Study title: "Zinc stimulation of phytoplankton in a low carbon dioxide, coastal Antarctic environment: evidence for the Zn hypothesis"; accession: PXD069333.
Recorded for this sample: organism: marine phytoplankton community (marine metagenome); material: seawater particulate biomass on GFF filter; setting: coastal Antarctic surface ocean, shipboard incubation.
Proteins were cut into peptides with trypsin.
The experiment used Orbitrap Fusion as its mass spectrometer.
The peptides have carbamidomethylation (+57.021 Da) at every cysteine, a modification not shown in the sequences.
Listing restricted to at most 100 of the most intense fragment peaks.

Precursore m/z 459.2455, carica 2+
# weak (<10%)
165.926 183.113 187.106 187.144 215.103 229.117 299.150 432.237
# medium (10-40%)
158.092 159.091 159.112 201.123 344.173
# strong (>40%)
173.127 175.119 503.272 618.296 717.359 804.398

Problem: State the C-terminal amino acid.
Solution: It is arginine (R).

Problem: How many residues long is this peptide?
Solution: 8 residues.

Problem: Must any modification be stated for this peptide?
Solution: Nope.

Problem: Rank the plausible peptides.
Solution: ISVDAAWR
Chance of being right: 0.99
Next best: none

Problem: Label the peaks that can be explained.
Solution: 158.092 = y1-17 | 159.091 = W immonium | 159.112 = internal SV-28 | 173.127 = a2 | 175.119 = y1 | 183.113 = b2-18 | 187.106 = internal SV | 201.123 = b2 | 215.103 = internal VD | 344.173 = y2-17 | 432.237 = y3 | 503.272 = y4 | 618.296 = y5 | 717.359 = y6 | 804.398 = y7

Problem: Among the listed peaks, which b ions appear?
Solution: b2.